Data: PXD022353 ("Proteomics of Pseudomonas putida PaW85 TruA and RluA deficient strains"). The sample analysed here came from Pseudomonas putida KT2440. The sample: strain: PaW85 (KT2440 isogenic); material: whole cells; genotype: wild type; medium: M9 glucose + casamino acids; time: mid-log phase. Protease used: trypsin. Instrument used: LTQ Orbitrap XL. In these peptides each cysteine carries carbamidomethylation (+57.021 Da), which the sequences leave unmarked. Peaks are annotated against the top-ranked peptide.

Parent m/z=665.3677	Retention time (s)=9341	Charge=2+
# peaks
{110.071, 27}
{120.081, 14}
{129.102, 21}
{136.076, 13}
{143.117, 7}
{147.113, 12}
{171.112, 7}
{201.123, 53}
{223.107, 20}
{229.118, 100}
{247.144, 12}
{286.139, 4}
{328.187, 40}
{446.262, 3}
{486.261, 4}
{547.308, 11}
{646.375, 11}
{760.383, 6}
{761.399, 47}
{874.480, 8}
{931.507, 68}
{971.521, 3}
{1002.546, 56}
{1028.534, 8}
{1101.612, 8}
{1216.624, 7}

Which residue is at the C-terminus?
Lysine, symbol K.

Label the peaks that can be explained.
129.102	y1-H2O
143.117	int VA-CO
147.113	y1
171.112	int VA
201.123	a2
229.118	b2
286.139	int DVA
328.187	b3
446.262	y4
547.308	y5
646.375	y6
761.399	y7
874.480	y8
931.507	y9
1002.546	y10
1101.612	y11
1216.624	y12

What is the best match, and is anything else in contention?
- IDVAGLDVTAVEK (near certain)

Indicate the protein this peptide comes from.
Polysaccharide exported protein (PP_3126, Q88I75), residues 66 to 78.

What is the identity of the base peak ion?
m/z 229.118 represents b2, namely the first 2 residues (ID), charge 1+.

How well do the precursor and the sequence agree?
Computed m/z 665.3666, giving +1.6 ppm error.